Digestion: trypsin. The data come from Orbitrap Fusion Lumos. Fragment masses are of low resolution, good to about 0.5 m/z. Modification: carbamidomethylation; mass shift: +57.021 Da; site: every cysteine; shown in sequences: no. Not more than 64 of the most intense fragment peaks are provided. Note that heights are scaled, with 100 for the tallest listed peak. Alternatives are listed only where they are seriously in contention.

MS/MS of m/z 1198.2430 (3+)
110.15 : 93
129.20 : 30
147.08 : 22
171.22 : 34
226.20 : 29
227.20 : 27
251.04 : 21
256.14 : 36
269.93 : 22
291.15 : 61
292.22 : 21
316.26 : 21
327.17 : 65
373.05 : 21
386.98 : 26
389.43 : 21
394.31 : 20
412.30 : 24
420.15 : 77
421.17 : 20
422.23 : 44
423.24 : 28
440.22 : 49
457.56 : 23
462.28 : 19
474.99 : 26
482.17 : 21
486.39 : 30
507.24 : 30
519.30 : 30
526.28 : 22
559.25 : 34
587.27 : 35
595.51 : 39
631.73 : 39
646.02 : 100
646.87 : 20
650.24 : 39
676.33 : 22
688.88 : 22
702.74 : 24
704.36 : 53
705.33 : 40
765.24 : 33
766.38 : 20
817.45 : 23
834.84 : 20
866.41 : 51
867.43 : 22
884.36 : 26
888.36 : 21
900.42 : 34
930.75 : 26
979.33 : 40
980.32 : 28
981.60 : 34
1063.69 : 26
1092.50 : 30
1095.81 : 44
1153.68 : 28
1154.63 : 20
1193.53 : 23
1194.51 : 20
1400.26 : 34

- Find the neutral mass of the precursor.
  A neutral mass of 3591.707 Da follows from (m/z − 1.00728) × 3.

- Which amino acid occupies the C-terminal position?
  Lysine, i.e. K.

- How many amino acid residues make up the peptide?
  It has 34 residues.

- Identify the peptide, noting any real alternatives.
  TPGAIM(+15.99)LGGGNPAHIPAM(+15.99)QDYFQTLLTDMVESGK 0.99

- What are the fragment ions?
  147.08 is y1, 291.15 is y3, 420.15 is y4, 519.30 is y5, 650.24 is y6, 765.24 is y7, 866.41 is y8, 979.33 is y9, 1092.50 is y10, 1193.53 is y11, 1095.81 is y19^2, 256.14 is b3, 327.17 is b4, 440.22 is b5, 587.27 is b6, 1153.68 is b13, 646.02 is b14^2, 981.60 is b20^2, 422.23 is b5-H2O, 171.22 is a2, 110.15 is H immonium, 421.17 is y4 M+1, 766.38 is y7 M+1, 867.43 is y8 M+1, 980.32 is y9 M+1, 1154.63 is b13 M+1, 1194.51 is y11 M+1